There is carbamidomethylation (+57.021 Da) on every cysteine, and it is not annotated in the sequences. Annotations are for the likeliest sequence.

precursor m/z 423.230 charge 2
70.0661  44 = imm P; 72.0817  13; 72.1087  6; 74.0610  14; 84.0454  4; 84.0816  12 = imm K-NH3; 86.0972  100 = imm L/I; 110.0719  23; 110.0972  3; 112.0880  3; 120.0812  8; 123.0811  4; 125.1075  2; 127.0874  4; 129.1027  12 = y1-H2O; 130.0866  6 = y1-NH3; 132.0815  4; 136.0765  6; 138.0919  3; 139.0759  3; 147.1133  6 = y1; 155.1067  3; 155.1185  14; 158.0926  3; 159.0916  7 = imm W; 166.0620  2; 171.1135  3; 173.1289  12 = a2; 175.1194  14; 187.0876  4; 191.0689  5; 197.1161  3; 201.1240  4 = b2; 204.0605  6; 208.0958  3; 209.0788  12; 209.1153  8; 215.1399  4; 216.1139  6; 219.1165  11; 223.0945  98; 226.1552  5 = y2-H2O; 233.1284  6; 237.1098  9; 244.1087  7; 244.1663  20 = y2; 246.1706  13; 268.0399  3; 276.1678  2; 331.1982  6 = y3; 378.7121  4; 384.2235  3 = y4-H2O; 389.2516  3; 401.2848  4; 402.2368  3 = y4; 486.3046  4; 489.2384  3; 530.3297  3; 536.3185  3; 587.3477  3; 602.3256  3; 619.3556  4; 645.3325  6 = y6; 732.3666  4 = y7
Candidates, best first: {"LSGWASPK": "99%"}
PTMs: none
Chemical formula: C39H60N10O11
Explained intensity: 40%
Order not shown by the fragments: G3-W4

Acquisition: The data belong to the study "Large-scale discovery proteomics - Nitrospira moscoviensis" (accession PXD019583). The origin of the sample is Nitrospira moscoviensis. Proteolysis: trypsin. Spectrometer: Q Exactive.